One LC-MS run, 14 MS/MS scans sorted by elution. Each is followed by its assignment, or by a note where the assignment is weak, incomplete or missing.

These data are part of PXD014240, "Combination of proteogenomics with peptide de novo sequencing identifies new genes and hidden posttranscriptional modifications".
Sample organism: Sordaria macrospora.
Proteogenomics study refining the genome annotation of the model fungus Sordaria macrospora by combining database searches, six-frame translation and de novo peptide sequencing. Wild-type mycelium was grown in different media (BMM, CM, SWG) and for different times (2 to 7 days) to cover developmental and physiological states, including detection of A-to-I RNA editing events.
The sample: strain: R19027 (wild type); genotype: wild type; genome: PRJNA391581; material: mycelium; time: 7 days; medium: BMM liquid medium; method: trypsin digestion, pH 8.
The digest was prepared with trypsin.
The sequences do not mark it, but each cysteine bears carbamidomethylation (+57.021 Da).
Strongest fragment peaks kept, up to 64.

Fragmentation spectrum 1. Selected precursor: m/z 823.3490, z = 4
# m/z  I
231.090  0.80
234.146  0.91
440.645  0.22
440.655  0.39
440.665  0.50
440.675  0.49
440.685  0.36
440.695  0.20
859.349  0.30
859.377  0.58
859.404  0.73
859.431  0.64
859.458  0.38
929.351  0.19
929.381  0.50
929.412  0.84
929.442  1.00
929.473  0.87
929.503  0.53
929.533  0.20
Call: none found

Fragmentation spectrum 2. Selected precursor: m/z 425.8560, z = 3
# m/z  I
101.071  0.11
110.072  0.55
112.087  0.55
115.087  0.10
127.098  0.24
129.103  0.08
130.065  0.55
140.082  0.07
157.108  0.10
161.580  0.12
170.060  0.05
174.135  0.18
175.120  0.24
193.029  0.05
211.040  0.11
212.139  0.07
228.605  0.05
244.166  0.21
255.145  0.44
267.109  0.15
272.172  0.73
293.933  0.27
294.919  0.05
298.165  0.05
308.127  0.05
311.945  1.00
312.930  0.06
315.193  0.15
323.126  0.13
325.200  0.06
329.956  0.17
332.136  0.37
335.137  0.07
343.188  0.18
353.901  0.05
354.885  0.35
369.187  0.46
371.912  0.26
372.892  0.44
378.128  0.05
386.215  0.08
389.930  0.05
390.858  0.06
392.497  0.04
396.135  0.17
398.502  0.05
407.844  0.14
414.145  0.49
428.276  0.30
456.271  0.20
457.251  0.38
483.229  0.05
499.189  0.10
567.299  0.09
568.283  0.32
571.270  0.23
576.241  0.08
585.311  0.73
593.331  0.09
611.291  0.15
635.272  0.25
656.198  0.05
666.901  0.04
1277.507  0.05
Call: no reliable match

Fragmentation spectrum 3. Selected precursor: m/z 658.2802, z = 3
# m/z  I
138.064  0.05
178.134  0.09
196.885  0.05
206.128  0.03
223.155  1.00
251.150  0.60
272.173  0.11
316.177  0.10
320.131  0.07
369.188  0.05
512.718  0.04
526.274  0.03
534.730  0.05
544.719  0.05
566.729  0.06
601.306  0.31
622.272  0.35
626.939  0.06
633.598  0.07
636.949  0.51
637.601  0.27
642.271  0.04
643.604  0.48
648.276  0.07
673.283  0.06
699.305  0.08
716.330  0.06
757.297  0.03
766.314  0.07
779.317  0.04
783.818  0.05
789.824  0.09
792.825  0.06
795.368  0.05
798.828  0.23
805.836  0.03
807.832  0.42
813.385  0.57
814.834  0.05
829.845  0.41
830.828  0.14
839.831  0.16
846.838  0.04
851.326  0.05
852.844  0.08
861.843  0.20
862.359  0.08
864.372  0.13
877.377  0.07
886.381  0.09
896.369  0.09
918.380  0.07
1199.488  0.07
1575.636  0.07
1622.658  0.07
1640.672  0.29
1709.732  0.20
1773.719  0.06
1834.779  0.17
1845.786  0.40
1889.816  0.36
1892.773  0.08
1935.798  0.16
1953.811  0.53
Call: unidentified

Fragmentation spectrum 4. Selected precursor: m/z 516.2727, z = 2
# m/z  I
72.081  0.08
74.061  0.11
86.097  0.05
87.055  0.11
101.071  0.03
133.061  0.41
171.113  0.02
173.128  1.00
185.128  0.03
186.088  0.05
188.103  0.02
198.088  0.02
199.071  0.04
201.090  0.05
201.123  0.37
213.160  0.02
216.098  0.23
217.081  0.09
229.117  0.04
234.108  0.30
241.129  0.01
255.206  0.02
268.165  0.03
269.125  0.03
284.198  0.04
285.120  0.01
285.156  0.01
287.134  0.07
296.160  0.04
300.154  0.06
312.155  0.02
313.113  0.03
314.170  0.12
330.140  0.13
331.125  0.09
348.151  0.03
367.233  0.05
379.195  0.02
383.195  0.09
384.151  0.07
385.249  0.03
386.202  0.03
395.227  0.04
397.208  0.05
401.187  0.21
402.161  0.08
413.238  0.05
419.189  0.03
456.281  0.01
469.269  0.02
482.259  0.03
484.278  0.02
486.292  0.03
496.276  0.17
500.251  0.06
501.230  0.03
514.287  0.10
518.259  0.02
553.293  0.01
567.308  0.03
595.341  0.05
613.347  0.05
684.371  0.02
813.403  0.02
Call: none found

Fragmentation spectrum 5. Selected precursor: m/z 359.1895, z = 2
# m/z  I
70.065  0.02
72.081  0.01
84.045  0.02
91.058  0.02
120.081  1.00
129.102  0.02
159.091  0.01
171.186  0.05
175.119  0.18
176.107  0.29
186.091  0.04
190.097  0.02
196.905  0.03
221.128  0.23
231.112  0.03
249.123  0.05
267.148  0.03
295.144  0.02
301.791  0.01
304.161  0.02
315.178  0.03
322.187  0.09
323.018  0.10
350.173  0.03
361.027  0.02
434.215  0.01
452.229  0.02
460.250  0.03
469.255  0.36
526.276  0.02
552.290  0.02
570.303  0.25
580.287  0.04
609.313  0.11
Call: unassigned

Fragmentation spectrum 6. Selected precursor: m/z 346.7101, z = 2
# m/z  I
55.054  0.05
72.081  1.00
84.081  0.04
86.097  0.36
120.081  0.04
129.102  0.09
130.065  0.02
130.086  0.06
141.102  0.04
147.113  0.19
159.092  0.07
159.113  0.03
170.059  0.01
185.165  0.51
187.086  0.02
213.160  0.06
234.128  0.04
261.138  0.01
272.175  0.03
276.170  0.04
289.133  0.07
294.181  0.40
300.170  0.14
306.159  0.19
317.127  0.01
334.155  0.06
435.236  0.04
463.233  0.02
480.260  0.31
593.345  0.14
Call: unknown

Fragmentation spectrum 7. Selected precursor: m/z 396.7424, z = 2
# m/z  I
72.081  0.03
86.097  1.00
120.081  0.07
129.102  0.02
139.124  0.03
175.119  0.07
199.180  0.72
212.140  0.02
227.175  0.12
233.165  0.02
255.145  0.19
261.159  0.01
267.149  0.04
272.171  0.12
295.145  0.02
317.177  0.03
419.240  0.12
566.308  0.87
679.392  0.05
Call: none found

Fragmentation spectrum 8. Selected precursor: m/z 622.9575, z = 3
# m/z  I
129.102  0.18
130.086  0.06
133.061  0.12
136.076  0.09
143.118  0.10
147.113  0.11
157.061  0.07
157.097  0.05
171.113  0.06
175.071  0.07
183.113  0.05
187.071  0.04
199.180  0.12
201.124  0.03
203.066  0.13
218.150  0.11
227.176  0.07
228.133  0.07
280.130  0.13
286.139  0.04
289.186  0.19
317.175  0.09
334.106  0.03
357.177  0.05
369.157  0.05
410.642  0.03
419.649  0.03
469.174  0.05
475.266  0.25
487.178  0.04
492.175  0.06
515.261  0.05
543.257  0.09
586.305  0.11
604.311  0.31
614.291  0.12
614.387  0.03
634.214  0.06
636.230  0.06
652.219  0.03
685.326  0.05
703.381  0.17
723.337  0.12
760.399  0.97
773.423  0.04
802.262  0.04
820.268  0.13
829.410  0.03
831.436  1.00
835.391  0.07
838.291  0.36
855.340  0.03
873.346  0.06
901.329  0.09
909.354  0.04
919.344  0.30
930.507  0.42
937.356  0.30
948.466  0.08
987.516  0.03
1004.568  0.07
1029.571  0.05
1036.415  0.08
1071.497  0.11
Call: no confident match

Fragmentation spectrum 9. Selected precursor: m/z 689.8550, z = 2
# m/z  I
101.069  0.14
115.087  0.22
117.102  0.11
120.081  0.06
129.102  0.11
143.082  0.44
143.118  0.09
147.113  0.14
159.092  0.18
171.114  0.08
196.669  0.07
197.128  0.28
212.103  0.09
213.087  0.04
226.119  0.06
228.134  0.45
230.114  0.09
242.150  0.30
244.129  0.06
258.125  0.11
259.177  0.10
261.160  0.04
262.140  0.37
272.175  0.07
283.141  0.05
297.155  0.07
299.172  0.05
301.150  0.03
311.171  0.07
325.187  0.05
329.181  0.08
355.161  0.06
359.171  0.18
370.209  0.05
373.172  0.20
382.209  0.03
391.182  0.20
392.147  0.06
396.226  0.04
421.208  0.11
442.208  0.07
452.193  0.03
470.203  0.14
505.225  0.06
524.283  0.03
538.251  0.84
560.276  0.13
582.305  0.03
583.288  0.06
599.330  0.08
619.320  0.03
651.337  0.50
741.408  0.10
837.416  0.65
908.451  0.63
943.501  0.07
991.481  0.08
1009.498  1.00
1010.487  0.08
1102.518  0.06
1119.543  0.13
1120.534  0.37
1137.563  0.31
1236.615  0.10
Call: no confident match

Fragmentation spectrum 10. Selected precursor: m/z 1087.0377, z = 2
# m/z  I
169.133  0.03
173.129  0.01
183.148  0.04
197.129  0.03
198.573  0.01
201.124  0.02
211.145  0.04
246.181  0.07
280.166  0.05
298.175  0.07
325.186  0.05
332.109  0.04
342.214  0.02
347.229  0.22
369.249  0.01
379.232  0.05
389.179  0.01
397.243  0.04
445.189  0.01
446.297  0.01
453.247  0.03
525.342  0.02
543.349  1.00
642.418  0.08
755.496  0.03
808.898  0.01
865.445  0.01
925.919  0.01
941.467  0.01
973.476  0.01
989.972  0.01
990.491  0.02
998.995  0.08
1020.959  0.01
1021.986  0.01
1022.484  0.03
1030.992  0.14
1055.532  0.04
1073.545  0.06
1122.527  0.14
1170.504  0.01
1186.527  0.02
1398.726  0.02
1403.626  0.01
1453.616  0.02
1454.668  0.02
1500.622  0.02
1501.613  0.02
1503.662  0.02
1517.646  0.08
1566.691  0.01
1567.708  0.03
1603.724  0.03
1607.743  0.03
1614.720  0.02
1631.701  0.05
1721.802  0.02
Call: unknown

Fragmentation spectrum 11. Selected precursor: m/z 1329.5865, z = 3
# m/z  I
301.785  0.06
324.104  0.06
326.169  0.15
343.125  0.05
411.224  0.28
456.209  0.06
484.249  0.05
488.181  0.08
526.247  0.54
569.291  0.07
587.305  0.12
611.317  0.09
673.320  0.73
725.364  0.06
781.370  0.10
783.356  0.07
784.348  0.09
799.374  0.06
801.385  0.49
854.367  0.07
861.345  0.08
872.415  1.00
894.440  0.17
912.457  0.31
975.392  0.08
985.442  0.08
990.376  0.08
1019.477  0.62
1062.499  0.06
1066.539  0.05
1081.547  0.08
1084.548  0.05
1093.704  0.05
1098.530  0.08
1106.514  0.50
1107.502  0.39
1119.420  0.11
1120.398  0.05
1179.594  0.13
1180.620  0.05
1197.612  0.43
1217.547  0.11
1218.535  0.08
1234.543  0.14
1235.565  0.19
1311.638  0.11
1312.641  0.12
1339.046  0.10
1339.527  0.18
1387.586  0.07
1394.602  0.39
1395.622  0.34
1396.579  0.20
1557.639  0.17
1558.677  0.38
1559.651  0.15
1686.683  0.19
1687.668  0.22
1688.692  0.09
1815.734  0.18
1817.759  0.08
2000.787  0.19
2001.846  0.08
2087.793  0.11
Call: unidentified

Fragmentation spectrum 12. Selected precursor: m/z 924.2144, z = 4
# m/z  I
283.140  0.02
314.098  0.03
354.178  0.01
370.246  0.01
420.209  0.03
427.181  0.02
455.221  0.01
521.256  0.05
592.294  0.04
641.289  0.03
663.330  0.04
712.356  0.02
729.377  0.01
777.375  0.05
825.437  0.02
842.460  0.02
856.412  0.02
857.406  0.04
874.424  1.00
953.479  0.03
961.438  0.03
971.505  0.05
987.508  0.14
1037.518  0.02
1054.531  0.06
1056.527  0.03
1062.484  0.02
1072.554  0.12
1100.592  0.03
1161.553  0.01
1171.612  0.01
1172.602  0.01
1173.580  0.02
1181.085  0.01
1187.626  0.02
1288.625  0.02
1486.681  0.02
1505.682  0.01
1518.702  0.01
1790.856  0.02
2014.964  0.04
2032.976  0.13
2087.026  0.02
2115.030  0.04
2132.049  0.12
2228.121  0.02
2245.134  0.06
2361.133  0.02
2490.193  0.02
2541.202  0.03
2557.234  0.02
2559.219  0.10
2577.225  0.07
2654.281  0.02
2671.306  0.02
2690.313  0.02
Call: not identified

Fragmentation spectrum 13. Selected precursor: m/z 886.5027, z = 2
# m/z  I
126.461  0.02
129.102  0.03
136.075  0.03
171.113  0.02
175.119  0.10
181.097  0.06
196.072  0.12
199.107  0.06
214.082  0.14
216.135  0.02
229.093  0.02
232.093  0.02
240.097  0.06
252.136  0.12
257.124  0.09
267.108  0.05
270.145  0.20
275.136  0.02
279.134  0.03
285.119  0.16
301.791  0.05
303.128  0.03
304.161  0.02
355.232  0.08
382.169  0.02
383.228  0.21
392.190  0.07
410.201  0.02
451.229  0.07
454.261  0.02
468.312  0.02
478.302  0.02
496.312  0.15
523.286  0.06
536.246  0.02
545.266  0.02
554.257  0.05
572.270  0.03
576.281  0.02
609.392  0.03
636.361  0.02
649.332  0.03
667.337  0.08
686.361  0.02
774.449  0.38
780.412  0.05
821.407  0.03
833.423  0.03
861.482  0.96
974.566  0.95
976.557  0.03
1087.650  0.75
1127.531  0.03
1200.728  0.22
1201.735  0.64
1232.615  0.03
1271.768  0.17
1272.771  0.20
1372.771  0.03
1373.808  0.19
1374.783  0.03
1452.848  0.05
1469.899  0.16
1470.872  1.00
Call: unknown

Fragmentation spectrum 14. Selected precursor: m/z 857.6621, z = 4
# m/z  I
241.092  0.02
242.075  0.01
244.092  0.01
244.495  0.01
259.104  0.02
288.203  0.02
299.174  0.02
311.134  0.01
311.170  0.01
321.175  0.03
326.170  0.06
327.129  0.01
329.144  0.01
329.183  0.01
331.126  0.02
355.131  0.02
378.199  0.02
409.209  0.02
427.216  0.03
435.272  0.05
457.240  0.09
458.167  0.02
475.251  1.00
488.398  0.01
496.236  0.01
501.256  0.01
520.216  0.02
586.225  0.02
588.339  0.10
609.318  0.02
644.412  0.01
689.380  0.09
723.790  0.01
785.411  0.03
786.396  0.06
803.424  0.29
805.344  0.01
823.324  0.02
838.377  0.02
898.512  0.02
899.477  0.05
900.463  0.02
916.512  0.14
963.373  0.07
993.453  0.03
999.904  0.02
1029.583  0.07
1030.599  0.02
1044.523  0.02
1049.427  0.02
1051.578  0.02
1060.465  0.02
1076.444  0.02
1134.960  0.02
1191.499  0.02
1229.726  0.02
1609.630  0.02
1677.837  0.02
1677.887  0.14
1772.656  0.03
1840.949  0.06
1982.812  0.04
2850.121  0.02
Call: not identified